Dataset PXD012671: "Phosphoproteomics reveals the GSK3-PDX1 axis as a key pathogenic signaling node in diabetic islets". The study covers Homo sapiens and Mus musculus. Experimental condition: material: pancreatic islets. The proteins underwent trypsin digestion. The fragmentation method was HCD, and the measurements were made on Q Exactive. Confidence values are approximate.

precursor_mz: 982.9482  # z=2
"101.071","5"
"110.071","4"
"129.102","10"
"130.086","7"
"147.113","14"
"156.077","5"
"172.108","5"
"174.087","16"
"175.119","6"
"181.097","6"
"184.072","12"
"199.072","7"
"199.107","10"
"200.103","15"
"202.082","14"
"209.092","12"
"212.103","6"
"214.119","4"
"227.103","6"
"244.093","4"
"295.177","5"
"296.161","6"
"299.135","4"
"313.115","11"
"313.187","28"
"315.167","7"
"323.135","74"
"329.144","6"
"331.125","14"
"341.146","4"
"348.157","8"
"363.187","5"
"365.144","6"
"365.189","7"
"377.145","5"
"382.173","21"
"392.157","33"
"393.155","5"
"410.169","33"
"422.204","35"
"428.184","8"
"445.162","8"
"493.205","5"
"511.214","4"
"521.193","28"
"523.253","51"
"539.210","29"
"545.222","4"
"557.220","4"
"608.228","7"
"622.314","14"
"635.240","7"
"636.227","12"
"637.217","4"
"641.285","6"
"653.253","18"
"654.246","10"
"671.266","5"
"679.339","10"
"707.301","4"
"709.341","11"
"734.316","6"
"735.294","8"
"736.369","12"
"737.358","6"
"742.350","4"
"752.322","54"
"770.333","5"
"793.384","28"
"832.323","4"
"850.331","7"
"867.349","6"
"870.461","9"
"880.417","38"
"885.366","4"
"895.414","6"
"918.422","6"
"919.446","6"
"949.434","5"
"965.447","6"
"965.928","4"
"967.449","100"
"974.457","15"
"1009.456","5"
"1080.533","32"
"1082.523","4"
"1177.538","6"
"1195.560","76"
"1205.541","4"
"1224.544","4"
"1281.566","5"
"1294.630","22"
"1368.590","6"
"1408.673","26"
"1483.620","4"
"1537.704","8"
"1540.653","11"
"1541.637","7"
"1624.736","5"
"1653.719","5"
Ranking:
* EPNSENVDISSGGGVTGW[+31.9898]K	probable, 90%
Chemical formula: C81H125N23O34; Calculated monoisotopic mass: 1963.8759 Da; Matched intensity: 69%; Bonds covered: 17 of 18; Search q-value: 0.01; Measured neutral mass: 1963.882 Da
Fragment matches: y1-H2O at 129.102, y1-NH3 at 130.086, y1 at 147.113, int(NS-CO) at 174.087, int(NS-H2O) at 184.072, a2 at 199.107, int(NS) at 202.082, b2-H2O at 209.092, int(PN) at 212.103, int(NV) at 214.119, b2 at 227.103, int(EN) at 244.093, int(PNS) at 299.135, int(NSE-H2O) at 313.115, int(GGVT) at 315.167, b3-H2O at 323.135, int(NVD) at 329.144, int(NSE) at 331.125, b3 at 341.146, y2-NH3 at 348.157, int(TGW[+31.9898]) at 377.145, b4-H2O at 410.169, y3 at 422.204, b4 at 428.184, y4 at 523.253, b5-H2O at 539.210, b5 at 557.220, y5 at 622.314, int(PNSENV) at 641.285, b6-H2O at 653.253, b6 at 671.266, y6 at 679.339, y7 at 736.369, b7-H2O at 752.322, b7 at 770.333, y8 at 793.384, b8-H2O at 867.349, y9 at 880.417, b8 at 885.366, y18²⁺ at 918.422, y10-H2O at 949.434, y10 at 967.449, y11 at 1080.533, y12-H2O at 1177.538, y12 at 1195.560, y13 at 1294.630, y14 at 1408.673, y15 at 1537.704, y16 at 1624.736